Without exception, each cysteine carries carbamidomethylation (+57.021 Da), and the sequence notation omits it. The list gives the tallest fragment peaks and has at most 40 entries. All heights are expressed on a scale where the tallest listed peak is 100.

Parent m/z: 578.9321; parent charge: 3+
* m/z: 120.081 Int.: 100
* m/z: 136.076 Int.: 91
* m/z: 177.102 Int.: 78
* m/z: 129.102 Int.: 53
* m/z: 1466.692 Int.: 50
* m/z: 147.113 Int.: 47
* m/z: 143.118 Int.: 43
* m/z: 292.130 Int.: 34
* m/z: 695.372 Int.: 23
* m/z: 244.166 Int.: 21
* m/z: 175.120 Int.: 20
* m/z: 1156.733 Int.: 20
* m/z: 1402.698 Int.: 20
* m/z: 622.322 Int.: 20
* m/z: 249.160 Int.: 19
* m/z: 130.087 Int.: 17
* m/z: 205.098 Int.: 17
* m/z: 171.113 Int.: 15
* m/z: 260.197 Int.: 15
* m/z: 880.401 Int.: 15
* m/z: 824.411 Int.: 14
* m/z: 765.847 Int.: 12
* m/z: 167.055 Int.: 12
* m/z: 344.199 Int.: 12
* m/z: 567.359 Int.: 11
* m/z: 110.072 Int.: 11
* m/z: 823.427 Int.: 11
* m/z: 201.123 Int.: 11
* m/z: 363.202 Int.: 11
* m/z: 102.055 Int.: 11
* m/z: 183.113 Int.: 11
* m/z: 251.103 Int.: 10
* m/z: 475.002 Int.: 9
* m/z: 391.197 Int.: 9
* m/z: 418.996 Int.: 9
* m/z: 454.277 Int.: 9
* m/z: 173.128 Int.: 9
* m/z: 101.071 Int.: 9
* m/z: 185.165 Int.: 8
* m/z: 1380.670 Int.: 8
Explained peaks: 102.055 = immonium E, 120.081 = immonium F, 129.102 = y1-H2O, 130.087 = y1-NH3, 147.113 = y1, 177.102 = a2, 205.098 = b2, 260.197 = y2, 292.130 = b3, 765.847 = y13^2, 1466.692 = y13-CH4SO
Best candidate: GFSGGM[Oxidation]RDM[Oxidation]FEEVLK
Estimated probability: 0.90
Modified residues: oxidation on M6 and oxidation on M9; Calculated monoisotopic mass: 1733.7753 Da; Precursor error: -0.5 ppm; Bond coverage: 4 of 14; From protein: Acetyl-CoA carboxylase, putative (Tb08.10K10.720, Q57YR7); Residues: 1900-1914; Measured neutral mass: 1733.774 Da; Residues the ladder does not order: G1-F2, G4-V13

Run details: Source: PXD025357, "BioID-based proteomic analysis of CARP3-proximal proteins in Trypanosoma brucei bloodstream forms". Sample origin: Trypanosoma brucei. The sample: material: cells; time: bloodstream form. The protease used was trypsin. MS instrument: Q Exactive. Fragment m/z values are singly charged equivalents where a charge could be assigned, and as recorded otherwise.